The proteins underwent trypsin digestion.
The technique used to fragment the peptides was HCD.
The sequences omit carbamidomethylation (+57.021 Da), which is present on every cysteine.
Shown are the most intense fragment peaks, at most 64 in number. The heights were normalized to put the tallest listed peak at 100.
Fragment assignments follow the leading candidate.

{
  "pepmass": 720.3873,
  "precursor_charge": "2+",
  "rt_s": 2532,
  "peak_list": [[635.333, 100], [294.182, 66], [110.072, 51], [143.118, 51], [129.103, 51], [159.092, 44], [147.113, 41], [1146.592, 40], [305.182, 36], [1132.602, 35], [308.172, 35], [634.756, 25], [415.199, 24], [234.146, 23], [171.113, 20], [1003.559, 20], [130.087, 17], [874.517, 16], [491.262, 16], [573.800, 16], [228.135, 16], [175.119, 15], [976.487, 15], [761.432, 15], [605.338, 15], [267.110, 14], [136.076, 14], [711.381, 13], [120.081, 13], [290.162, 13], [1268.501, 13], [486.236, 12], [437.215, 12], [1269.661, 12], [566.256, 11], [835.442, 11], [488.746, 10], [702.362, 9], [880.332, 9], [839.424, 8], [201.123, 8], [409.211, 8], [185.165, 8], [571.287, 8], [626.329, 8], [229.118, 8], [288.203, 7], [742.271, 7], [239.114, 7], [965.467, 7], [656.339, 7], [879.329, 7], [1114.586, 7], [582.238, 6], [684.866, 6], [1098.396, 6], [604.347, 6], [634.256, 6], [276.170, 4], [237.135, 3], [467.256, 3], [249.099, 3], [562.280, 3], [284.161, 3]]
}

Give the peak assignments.
147.113 y1 +K
294.182 y2 +F
409.211 y3 +D
761.432 y6 +RPV
874.517 y7 +I
1003.559 y8 +E
1132.602 y9 +E
1269.661 y10 +H
635.333 y10^2
684.866 y11^2 +V
171.113 b2 +AV
308.172 b3 +H
437.215 b4 +E
566.256 b5 +E
835.442 b7 +IR
1146.592 b10 +PVD
573.800 b10^2
129.103 y1-H2O
130.087 y1-NH3
276.170 y2-H2O
1114.586 y9-H2O
626.329 y10-H2O^2
290.162 b3-H2O
143.118 a2
711.381 parent-H2O^2
237.135 int(VH)
239.114 int(HE-CO)
249.099 int(HE-H2O)
267.110 int(HE)
110.072 H immonium
120.081 F immonium

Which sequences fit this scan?
AVHEEIRPVDFK (confident)

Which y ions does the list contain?
y1, y2, y3, y6, y7, y8, y9, y10 and y11.

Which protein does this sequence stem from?
Zinc finger ZZ-type and EF-hand domain-containing protein 1 (ZZEF1, O43149), residues 2009 to 2020.

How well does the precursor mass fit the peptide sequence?
The error is +2.2 ppm, given a calculated m/z of 720.3857.

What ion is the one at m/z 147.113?
m/z 147.113 = y1; the last residue (K), charge 1+.